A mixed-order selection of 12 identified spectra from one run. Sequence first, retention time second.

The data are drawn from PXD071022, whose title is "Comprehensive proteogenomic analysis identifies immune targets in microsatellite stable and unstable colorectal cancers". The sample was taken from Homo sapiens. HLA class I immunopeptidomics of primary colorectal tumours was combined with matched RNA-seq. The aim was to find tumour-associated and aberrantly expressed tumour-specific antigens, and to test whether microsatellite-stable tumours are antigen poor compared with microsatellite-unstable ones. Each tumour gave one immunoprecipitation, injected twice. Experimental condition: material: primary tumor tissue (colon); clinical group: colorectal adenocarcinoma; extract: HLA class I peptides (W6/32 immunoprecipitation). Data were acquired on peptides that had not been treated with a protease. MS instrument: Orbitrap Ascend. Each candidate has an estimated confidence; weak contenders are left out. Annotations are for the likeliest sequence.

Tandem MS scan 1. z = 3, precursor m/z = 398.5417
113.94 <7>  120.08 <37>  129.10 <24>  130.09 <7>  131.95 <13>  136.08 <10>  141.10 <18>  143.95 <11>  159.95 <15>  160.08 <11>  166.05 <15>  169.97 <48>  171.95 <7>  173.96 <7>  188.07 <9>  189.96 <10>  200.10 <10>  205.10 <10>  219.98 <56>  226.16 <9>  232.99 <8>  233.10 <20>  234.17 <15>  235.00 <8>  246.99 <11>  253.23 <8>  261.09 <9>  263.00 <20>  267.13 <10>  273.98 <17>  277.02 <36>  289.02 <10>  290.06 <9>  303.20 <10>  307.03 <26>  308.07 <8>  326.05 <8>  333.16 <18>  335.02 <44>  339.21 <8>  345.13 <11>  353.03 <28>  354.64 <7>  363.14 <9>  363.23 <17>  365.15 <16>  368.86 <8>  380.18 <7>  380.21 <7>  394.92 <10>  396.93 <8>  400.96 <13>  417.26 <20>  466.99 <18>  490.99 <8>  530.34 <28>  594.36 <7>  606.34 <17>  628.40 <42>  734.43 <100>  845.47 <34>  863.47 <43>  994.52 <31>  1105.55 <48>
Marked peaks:
y3 +NRK	417.26
y4 +L	530.34
y5++ +F	339.21
y6 +G	734.43
y7 +E	863.47
y8 +M	994.52
b2 +AQ	200.10
y1-H2O	129.10
y1-NH3	130.09
y7-H2O	845.47
y9-NH3	1105.55
imm(F)	120.08
Assignment: AQMEGFLNRK (99%)
Recorded at 50.7 min

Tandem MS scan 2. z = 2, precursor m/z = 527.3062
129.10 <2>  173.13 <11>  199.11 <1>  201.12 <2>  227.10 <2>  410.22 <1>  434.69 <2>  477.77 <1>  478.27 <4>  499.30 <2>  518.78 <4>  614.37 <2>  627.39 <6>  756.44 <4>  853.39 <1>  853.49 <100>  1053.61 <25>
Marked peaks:
y4	499.30
y5 +K	627.39
y6 +E	756.44
y7 +P	853.49
b2 +SI	201.12
a2	173.13
p	1053.61
int. PE-CO	199.11
int. PE	227.10
Assignment: SIPEKNRPL (99%)
Recorded at 26.6 min

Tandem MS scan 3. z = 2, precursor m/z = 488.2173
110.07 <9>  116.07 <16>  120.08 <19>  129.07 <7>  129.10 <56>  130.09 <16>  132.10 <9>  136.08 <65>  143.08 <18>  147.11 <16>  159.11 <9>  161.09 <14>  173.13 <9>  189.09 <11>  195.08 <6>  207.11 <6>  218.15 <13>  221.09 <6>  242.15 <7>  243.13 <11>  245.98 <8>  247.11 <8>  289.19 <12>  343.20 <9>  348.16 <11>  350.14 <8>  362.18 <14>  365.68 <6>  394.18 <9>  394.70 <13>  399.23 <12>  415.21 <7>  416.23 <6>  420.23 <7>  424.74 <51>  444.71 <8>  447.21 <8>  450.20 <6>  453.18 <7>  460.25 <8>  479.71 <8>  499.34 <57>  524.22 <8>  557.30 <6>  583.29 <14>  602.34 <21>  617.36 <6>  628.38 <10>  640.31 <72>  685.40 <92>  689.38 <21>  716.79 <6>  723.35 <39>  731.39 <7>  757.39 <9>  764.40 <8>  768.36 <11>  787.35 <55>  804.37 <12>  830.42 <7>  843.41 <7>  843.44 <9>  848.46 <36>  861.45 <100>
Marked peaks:
y1 +K	147.11
y2 +A	218.15
y3 +A	289.19
y4 +M	420.23
y5 +Y	583.29
y6 +G	640.31
y7 +M(+15.99)	787.35
y7++	394.18
y8++ +T	444.71
b2 +ST	189.09
y1-H2O	129.10
y1-NH3	130.09
y7-CH4SO	723.35
y7-CH4SO++	362.18
a2	161.09
imm(Y)	136.08
Assignment: STM(+15.99)GYMAAK (99%)
Recorded at 22.5 min

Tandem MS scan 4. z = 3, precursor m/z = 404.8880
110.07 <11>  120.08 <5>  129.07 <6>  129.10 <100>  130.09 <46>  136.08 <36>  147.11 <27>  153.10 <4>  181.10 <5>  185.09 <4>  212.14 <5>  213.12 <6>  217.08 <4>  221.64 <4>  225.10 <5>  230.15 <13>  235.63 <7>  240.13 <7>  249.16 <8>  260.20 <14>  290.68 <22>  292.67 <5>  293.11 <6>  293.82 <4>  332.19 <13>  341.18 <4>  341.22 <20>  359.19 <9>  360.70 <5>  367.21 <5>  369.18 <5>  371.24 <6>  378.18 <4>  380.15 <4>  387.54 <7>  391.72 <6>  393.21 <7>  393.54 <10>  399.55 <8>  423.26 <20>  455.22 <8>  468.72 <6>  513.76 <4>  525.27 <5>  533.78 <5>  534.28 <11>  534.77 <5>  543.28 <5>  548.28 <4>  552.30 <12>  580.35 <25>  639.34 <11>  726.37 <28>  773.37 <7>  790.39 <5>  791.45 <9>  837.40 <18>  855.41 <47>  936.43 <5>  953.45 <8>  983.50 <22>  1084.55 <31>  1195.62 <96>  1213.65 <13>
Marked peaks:
y1 +K	147.11
y2 +L	260.20
y3 +Y	423.26
y4 +E	552.30
y5 +S	639.34
y6 +S	726.37
y7 +E	855.41
y8 +K	983.50
y9 +T	1084.55
b2 +KT	230.15
b7	790.39
b9++ +YL	533.78
y1-H2O	129.10
y1-NH3	130.09
y7-H2O	837.40
b2-H2O	212.14
b2-NH3	213.12
b3-NH3	341.22
b4-NH3++	235.63
b7-NH3	773.37
b8-NH3	936.43
b8-NH3++	468.72
int. ES	217.08
int. EY	293.11
int. TKE-H2O	341.18
int. TKE	359.19
int. SEY	380.15
imm(Y)	136.08
Assignment: KTKESSEYLK (99%)
Recorded at 15.9 min

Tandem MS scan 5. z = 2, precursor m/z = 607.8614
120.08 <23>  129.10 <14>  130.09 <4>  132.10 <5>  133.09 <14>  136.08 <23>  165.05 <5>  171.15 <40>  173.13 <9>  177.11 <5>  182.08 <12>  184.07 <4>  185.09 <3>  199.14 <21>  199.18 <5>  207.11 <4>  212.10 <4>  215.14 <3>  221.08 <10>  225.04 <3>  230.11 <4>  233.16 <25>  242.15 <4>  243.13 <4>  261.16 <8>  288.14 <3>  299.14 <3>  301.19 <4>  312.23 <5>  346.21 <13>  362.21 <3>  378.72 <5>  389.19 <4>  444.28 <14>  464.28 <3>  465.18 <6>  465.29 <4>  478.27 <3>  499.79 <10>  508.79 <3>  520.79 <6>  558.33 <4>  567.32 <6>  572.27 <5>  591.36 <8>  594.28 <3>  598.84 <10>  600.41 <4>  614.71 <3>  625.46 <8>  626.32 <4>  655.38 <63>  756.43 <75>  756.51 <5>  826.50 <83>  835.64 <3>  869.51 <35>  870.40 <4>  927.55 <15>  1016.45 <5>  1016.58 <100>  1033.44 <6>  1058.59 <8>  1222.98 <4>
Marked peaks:
y4	444.28
y5 +N	558.33
y6 +P	655.38
y7 +T	756.43
y7++	378.72
y8 +I	869.51
y9 +F	1016.58
y9++	508.79
b2 +VV	199.14
b3 +F	346.21
y1-H2O	129.10
y1-NH3	130.09
y9-H2O++	499.79
a2	171.15
int. PN	212.10
int. IT	215.14
int. FI-CO	233.16
int. FI	261.16
int. FIT	362.21
imm(F)	120.08
Assignment: VVFITPNPLSK (99%)
Recorded at 83.9 min

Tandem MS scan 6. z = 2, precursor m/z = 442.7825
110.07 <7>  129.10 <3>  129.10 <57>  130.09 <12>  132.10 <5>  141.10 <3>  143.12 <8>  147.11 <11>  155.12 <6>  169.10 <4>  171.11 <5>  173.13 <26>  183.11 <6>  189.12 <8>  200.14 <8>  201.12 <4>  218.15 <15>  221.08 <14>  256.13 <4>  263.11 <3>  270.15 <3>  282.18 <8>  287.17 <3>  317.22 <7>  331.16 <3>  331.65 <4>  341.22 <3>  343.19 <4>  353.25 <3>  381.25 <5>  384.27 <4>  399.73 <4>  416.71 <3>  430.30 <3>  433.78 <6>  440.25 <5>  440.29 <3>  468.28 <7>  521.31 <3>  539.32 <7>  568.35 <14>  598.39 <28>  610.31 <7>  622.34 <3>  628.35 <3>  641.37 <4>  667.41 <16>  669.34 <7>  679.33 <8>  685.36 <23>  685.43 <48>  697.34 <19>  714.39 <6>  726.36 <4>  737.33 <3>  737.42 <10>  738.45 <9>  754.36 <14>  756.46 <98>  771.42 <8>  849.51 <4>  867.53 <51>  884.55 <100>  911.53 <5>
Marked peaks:
y1 +K	147.11
y2 +A	218.15
y3 +V	317.22
y4 +L	430.30
y6 +PA	598.39
y7 +S	685.43
y8 +A	756.46
b2 +KA	200.14
b3 +S	287.17
b6 +PAL	568.35
b7 +V	667.41
b8 +A	738.45
y1-H2O	129.10
y1-NH3	130.09
y2-NH3	201.12
b2-NH3	183.11
b3-NH3	270.15
p-H2O++	433.78
int. ASP	256.13
int. PAL	282.18
int. PALV	381.25
Assignment: KASPALVAK (99%)
Recorded at 17.7 min

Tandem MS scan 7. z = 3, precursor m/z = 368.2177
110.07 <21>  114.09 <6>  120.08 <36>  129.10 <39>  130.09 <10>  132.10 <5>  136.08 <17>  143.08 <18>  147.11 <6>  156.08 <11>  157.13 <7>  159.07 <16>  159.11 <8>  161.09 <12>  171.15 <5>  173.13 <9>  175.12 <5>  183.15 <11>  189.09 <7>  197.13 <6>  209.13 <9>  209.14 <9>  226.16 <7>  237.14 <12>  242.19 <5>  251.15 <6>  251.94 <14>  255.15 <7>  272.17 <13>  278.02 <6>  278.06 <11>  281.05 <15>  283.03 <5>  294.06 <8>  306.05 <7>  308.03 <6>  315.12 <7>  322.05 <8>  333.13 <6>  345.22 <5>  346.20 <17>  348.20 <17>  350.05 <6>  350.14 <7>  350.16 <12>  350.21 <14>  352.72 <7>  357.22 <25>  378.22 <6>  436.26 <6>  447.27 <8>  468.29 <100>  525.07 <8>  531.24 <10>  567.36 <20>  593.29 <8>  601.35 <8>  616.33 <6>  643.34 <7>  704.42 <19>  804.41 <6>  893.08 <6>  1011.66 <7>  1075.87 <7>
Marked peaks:
y1 +R	175.12
y2 +P	272.17
y4 +PV	468.29
y5 +V	567.36
y6 +H	704.42
y6++	352.72
b2 +ST	189.09
y2-NH3	255.15
a2	161.09
int. PLH	348.20
int. PLHV	447.27
imm(H)	110.07
Assignment: STPLHVPVPR (99%)
Recorded at 52.3 min

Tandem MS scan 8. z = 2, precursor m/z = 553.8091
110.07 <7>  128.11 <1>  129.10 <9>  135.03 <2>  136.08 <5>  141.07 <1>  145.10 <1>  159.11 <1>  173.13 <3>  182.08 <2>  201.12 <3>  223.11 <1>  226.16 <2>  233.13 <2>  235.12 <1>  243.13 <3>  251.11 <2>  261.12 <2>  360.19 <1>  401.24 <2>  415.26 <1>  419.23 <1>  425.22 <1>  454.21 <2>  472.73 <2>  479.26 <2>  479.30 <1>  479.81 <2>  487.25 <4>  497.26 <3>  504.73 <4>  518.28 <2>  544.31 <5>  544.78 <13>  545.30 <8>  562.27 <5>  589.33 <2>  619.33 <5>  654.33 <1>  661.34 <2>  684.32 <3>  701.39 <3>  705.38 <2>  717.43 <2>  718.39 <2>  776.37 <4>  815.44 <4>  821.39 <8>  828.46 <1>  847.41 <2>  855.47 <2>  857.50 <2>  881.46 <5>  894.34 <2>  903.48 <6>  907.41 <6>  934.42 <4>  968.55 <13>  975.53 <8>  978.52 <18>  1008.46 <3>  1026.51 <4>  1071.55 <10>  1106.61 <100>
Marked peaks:
y4	518.28
y5 +T	619.33
y6 +V	718.39
y7 +Y	881.46
y8 +P	978.52
b2 +KP	226.16
b5 +YVT	589.33
b6 +K	717.43
y2-H2O	243.13
b7-H2O	828.46
b8-H2O++	479.26
p-NH3++	545.30
p	1106.61
imm(Y)	136.08
Assignment: KPYVTKEEL (99%)
Probably mixed in: VTMDVHSRY [z=2] - y1 182.08, b2 201.12, y3 425.22, y4 562.27, y5 661.34, y6 776.37, y7 907.41, y8 1008.46
Recorded at 38.0 min

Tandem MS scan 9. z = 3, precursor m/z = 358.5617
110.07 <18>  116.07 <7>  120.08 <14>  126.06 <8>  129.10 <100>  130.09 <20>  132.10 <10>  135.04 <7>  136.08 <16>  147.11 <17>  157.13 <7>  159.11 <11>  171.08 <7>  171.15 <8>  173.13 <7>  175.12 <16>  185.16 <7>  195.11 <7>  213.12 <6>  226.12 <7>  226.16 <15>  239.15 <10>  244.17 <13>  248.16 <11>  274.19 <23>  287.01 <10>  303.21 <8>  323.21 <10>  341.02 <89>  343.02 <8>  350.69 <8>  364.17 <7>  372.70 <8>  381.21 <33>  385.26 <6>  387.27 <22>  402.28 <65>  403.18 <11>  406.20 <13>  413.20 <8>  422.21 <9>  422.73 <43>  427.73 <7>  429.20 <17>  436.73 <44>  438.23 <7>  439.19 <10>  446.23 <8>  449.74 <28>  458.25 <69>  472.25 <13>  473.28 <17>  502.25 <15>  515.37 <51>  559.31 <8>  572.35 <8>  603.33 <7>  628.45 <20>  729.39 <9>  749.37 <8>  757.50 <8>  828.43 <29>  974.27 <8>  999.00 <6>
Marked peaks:
y1 +K	147.11
y2 +R	303.21
y3 +V	402.28
y4 +L	515.37
y5 +L	628.45
y6 +E	757.50
b4	446.23
b5 +L	559.31
y1-H2O	129.10
y1-NH3	130.09
y3-NH3	385.26
b2-NH3	213.12
b4-NH3	429.20
Assignment: KTSELLVRK (99%)
Recorded at 22.1 min

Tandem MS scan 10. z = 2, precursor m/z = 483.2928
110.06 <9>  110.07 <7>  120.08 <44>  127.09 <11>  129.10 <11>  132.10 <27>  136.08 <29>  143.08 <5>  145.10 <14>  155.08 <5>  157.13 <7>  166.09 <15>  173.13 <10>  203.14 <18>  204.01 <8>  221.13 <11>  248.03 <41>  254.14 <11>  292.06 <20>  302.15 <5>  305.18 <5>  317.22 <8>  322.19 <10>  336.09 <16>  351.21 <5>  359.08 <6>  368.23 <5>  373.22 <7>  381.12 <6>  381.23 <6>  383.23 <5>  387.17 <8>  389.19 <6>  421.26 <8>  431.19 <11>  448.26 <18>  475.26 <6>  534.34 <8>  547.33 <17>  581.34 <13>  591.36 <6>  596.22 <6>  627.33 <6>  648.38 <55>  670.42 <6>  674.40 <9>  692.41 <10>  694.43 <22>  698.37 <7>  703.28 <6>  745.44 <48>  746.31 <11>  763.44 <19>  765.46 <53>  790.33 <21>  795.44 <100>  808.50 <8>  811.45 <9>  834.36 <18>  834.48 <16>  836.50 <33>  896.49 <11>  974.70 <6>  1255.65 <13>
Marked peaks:
y1 +L	132.10
y2 +A	203.14
b3 +ALH	322.19
b4 +V	421.26
b5 +L	534.34
b6 +G	591.36
b7 +T	692.41
b8 +A	763.44
b9 +A	834.48
b7-H2O	674.40
b8-H2O	745.44
b8-H2O++	373.22
a2	157.13
imm(H)	110.07
Assignment: ALHVLGTAAL (99%)
Probably mixed in: ATFTVMGLK [z=2] - y3 317.22, y4 448.26, y5 547.33, y6 648.38, y7 795.44, y8 896.49
Recorded at 78.7 min

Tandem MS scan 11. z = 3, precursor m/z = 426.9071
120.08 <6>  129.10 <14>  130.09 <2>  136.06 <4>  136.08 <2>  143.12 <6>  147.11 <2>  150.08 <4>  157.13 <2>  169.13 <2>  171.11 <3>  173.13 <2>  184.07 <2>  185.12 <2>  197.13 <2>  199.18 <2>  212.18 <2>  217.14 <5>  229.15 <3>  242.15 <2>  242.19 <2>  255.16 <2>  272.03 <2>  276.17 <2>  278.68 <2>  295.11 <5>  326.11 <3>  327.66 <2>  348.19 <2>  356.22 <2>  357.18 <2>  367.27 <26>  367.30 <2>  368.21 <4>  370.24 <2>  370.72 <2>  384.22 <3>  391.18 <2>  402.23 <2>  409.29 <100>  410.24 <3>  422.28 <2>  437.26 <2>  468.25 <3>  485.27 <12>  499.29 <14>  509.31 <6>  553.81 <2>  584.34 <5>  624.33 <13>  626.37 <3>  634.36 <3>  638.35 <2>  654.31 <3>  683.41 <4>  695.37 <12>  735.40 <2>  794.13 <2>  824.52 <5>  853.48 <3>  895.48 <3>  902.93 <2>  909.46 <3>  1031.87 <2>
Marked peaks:
y1 +K	147.11
y3 +FK	422.28
y4 +S	509.31
y4++	255.16
y5 +D	624.33
y6 +A	695.37
y6++	348.19
y8 +DV	909.46
b2 +KL	242.19
b3 +Q	370.24
b4 +D	485.27
b5 +V	584.34
y1-H2O	129.10
y1-NH3	130.09
b4-NH3	468.25
b6-NH3	638.35
int. LQD	357.18
imm(F)	120.08
Assignment: KLQDVADSFKK (99%)
Recorded at 46.0 min

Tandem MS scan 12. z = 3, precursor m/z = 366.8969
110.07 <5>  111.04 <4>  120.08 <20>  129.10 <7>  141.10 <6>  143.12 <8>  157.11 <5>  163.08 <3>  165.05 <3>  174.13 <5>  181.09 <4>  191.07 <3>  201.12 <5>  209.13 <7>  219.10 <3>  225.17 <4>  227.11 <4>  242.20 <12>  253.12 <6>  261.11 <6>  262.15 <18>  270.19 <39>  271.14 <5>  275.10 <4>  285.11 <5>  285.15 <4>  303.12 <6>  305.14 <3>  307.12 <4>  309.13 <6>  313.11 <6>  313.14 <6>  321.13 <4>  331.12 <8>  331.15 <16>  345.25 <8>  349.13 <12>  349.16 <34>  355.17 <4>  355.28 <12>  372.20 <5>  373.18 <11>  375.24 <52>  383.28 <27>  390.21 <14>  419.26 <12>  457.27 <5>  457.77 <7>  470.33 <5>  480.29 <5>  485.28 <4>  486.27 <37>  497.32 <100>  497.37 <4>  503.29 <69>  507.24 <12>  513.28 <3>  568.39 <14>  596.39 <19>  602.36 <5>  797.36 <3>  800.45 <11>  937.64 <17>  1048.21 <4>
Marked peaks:
y3 +SRL	375.24
y4 +Q	503.29
y5 +V	602.36
b2 +RI	270.19
b3 +L	383.28
b4 +N	497.32
b5 +V	596.39
y4-H2O	485.28
y4-NH3	486.27
b4-NH3	480.29
a2	242.20
a3	355.28
a5	568.39
int. QSR	372.20
Assignment: RILNVQSRL (99%)
Recorded at 55.2 min